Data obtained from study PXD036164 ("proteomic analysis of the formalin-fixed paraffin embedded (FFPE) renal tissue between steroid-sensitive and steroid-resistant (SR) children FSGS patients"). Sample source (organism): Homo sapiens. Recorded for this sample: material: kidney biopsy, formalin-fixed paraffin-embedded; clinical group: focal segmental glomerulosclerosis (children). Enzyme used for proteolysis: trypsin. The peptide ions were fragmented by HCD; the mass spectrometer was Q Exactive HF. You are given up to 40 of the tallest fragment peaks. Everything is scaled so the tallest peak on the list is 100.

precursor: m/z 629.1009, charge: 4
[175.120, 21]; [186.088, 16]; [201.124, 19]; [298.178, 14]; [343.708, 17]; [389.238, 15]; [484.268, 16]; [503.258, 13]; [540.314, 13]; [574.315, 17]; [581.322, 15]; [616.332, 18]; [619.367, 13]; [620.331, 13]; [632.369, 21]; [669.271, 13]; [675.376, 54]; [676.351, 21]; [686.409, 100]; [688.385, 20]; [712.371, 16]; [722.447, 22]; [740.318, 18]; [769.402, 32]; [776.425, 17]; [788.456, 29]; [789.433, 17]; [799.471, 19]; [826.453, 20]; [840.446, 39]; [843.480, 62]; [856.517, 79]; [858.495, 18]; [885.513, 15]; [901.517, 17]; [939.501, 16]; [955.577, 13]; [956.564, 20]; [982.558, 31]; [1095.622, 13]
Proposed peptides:
* FQTK[Methyl]IPNIYAIGDVVAGPM[Oxidation]LAHK (30%)
* FQTK[Methyl]IPNIYAIGDVVAGP[Oxidation]MLAHK (5%)
Precursor neutral mass: 2512.374 Da
Matched peaks (best match): 632.369 = b5, 712.371 = y6, 769.402 = y7, 789.433 = y22+++, 826.453 = b7-NH3, 840.446 = y8, 843.480 = b7, 939.501 = y9, 956.564 = b8